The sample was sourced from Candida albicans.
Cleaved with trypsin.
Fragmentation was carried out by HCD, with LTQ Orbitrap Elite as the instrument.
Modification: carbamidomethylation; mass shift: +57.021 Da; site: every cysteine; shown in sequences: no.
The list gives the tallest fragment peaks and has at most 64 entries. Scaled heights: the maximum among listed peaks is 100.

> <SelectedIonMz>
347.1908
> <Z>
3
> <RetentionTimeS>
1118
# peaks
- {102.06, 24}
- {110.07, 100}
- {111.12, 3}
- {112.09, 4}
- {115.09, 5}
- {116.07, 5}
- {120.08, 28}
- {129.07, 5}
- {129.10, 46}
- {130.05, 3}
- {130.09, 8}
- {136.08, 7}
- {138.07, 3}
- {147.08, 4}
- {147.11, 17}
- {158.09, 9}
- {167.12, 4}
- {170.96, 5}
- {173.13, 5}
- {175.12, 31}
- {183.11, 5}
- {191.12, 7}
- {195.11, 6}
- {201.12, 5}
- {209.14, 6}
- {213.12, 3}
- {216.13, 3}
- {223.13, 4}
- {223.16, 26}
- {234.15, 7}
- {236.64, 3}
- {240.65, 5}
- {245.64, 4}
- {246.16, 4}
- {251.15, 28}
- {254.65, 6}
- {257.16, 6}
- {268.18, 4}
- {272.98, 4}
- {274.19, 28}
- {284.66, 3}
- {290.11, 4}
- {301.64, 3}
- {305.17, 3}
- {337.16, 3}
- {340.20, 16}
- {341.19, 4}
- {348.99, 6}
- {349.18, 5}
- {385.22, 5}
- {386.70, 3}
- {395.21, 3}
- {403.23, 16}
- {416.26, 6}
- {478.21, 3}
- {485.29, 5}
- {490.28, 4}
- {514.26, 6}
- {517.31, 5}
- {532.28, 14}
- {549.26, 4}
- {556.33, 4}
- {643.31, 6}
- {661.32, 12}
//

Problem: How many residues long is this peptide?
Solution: Residue count: 8.

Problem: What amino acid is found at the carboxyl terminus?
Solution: Residue: arginine (R).

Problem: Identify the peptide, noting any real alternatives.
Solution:
1) HLKEEEVR [high]

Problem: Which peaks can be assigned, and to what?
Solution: 175.12 (y1), 274.19 (y2), 403.23 (y3), 532.28 (y4), 661.32 (y5), 395.21 (y6++), 251.15 (b2), 254.65 (b4++), 158.09 (y1-NH3), 257.16 (y2-NH3), 385.22 (y3-H2O), 514.26 (y4-H2O), 643.31 (y5-H2O), 386.70 (y6-NH3++), 490.28 (b4-H2O), 245.64 (b4-H2O++), 223.16 (a2), 341.19 (prec-H2O+++), 102.06 (imm. E), 110.07 (imm. H), 112.09 (imm. R-NH3)

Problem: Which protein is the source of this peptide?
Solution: Phenylalanine--tRNA ligase, mitochondrial (MSF1, Q5AD28), residues 212 to 219.

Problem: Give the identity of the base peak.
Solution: For m/z 110.07, the assignment is imm. H: the immonium ion of histidine.

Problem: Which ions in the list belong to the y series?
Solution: y1, y2, y3, y4, y5 and y6.

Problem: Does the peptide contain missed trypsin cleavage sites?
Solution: Count: 1. Location: after K3.